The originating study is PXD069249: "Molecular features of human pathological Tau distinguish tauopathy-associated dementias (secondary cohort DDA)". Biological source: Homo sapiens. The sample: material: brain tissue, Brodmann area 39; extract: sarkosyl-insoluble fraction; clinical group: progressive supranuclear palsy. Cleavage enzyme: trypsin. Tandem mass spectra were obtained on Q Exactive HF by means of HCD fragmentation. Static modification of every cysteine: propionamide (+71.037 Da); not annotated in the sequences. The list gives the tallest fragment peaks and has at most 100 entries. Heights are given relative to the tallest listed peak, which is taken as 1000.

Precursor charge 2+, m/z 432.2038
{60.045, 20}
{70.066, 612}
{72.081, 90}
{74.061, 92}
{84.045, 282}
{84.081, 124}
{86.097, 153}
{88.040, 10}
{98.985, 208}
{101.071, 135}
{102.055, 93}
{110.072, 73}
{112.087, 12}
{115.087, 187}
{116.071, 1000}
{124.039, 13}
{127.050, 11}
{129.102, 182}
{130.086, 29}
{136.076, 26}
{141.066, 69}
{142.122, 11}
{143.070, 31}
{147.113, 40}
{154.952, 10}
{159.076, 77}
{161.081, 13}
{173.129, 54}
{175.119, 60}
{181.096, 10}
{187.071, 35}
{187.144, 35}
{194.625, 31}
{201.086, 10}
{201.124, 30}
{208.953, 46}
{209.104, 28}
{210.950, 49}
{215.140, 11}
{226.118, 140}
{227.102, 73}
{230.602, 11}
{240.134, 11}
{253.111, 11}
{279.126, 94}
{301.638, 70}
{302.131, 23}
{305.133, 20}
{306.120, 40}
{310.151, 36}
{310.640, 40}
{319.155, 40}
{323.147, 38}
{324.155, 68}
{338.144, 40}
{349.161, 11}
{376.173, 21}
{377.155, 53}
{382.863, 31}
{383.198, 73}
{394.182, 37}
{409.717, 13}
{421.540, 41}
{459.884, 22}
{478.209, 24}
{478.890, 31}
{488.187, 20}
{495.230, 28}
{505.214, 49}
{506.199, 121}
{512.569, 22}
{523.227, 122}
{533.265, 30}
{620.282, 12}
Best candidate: QGHAEPQP (confidence 98%)
PTMs: none
Theoretical neutral mass: 862.3933 Da
Precursor error: -0.3 ppm
Matched intensity: 59%
Backbone bonds with an ion: 5 of 7
Source protein: Cytosolic acyl coenzyme A thioester hydrolase (ACOT7, O00154)
Position in protein: 373-380
Organism: Homo sapiens
Neutral mass: 862.393 Da
Stretches of unproven order: Q1-H3
Matched peaks:
* 70.066 = Imm-P
* 84.045 = Imm-E-18
* 101.071 = a1
* 102.055 = Imm-E
* 110.072 = Imm-H
* 116.071 = y1
* 201.086 = internal AE
* 209.104 = internal HA
* 226.118 = y2-18
* 227.102 = y2-17
* 253.111 = b5-18^2+
* 301.638 = b6-18^2+
* 302.131 = b6-17^2+
* 305.133 = b3-18
* 306.120 = b3-17
* 310.640 = b6^2+
* 323.147 = b3
* 324.155 = y3-17
* 338.144 = internal HAE
* 376.173 = b4-18
* 377.155 = b4-17
* 394.182 = b4
* 495.230 = a5
* 505.214 = b5-18
* 506.199 = b5-17
* 523.227 = b5
* 620.282 = b6